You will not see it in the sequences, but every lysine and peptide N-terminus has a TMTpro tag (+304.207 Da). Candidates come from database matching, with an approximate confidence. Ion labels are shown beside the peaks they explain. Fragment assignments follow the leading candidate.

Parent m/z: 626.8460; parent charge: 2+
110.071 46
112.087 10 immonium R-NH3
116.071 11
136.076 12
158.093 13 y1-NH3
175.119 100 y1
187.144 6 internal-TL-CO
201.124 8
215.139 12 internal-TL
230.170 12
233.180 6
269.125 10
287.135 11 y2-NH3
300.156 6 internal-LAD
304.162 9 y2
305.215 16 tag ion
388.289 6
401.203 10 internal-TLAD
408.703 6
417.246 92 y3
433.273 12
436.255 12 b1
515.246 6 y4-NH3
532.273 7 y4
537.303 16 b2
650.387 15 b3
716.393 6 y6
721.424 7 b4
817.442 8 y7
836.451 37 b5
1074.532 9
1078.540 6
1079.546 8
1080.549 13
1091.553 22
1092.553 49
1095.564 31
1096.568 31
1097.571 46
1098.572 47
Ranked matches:
1) MTLADIER: 0.99
Modified residues: only the fixed ones
Formula: C47[13C]7H94N12[15N]2O17S
Calculated monoisotopic mass: 1251.6818 Da
Share of listed intensity explained: 51%
Protein match: Electrogenic aspartate/glutamate antiporter SLC25A13, mitochondrial (SLC25A13, Q9UJS0)
Protein positions: 285-292
Measured neutral mass: 1251.677 Da

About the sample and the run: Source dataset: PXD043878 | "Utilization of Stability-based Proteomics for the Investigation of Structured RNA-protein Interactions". Origin (species): Homo sapiens. Experimental condition: strain: LNCaP; material: nuclear lysate. Enzyme used for proteolysis: trypsin. Spectra were acquired by HCD fragmentation; the instrument was Orbitrap Exploris 480.